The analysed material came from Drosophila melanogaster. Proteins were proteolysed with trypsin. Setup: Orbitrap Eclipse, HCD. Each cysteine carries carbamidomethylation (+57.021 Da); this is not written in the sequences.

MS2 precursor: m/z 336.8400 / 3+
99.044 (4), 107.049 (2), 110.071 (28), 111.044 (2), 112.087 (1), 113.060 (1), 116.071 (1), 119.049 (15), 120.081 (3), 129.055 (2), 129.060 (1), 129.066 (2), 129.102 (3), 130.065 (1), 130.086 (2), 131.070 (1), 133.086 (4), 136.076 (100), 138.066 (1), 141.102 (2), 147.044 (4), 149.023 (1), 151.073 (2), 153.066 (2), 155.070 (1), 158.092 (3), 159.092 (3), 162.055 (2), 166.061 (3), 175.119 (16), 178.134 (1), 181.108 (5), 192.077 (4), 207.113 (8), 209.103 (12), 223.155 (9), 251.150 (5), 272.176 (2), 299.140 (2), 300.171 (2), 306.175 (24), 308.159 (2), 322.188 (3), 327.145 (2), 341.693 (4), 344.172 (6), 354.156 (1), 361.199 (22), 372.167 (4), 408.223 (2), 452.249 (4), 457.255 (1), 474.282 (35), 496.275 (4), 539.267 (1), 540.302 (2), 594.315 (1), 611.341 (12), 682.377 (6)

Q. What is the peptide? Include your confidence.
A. YYAHIWR [99%]

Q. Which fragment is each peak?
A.
175.119	y1
361.199	y2
474.282	y3
611.341	y4
306.175	y4²⁺
682.377	y5
341.693	y5²⁺
158.092	y1-NH3
344.172	y2-NH3
457.255	y3-NH3
594.315	y4-NH3
299.140	a2
181.108	internal AH-CO
209.103	internal AH
223.155	internal HI-CO
251.150	internal HI
272.176	internal IW-CO
300.171	internal IW
322.188	internal AHI
372.167	internal YAH
110.071	imm(H)
112.087	imm(R-NH3)
136.076	imm(Y)
159.092	imm(W)

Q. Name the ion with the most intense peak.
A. m/z 136.076 is imm(Y): the immonium ion of tyrosine.